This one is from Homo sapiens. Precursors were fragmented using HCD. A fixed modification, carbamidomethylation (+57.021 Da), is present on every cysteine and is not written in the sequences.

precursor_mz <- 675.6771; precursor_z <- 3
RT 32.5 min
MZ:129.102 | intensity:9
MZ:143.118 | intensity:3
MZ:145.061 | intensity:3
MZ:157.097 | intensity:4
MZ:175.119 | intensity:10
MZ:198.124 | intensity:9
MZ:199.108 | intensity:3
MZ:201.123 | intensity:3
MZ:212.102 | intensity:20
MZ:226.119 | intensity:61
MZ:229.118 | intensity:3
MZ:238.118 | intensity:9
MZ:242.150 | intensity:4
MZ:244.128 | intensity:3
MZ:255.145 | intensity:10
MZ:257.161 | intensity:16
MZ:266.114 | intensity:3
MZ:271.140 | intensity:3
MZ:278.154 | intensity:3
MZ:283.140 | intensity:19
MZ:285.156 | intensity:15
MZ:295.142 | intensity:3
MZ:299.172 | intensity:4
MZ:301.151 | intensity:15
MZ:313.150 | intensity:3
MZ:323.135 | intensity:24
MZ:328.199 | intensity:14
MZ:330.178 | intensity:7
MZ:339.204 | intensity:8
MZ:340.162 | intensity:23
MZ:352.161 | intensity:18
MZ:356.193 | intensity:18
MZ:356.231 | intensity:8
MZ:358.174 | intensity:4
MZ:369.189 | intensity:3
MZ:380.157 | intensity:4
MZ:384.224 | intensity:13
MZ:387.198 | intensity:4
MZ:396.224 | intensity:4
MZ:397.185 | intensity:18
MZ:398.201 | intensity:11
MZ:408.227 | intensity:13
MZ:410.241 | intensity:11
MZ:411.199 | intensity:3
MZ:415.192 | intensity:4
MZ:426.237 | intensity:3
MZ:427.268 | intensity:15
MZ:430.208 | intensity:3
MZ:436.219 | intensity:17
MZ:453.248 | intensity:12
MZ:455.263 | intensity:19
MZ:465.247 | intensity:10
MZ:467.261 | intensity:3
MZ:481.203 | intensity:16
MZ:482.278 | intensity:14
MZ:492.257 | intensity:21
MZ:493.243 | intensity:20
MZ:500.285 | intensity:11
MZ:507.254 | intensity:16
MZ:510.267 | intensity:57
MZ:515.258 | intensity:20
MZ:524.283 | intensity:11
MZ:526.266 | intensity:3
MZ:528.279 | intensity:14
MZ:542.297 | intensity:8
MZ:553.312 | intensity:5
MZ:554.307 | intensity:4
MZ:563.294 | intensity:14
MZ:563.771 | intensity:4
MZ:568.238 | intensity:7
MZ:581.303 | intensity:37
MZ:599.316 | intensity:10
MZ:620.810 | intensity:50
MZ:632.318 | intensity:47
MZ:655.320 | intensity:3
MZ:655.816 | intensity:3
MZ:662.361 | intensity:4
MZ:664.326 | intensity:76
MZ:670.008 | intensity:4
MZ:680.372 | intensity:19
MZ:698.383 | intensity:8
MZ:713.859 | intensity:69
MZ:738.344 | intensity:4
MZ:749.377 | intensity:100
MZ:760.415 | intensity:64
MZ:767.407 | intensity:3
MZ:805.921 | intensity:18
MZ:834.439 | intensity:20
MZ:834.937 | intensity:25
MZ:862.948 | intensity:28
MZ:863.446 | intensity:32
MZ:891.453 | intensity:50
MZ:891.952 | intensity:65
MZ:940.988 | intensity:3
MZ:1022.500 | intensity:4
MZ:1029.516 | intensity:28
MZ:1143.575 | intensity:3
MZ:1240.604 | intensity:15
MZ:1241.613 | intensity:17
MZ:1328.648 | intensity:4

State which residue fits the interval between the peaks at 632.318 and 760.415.
The two peaks differ by 128.097; this matches lysine (K), residue mass 128.095.

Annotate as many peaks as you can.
[(749.377, "y14 2+"), (664.326, "y12 2+"), (713.859, "y13 2+"), (891.952, "y18 2+ 13C"), (760.415, "y6"), (226.119, "b3-H2O"), (510.267, "b7-H2O"), (891.453, "y18 2+"), (620.810, "y11 2+"), (632.318, "y5"), (581.303, "b8-H2O"), (863.446, "y17 2+ 13C"), (1029.516, "y9"), (862.948, "y17 2+"), (834.937, "y16 2+ 13C"), (340.162, "b5-H2O"), (834.439, "y16 2+"), (515.258, "y9 2+"), (212.102, "internal-PN"), (680.372, "b9-H2O"), (283.140, "b4-H2O"), (397.185, "b6-H2O"), (805.921, "y15 2+"), (1241.613, "y11 13C"), (481.203, "internal-PNPGD"), (301.151, "b4"), (285.156, "internal-GGGL"), (1240.604, "y11"), (528.279, "b7"), (398.201, "internal-VSPN"), (500.285, "a7"), (599.316, "b8"), (175.119, "y1"), (129.102, "internal-VG-CO"), (698.383, "b9"), (330.178, "a5"), (670.008, "precursor-NH3 3+"), (415.192, "b6"), (358.174, "b5"), (563.771, "y10-NH3 2+"), (299.172, "internal-GGLA"), (242.150, "internal-GLA"), (387.198, "y3-NH3"), (157.097, "internal-VG"), (655.816, "y12-NH3 2+"), (145.061, "b2"), (244.128, "b3"), (940.988, "y19 2+"), (271.140, "internal-VGGG"), (655.320, "y12-H2O 2+"), (767.407, "b10-H2O")]

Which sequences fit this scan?
GSVGGGLAVSPNPGDKPMTQR
Certainty: 99%

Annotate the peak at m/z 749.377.
Assignment for m/z 749.377: y14 2+, i.e. the last 14 residues (AVSPNPGDKPMTQR), charge 2+.

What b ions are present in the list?
b2, b3, b4, b5, b6, b7, b8 and b9.

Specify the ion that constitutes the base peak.
m/z 749.377 is assigned as y14 2+, that is, the last 14 residues (AVSPNPGDKPMTQR), charge 2+.

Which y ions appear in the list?
y1, y5, y6, y9, y11, y12, y13, y14, y15, y16, y17, y18 and y19.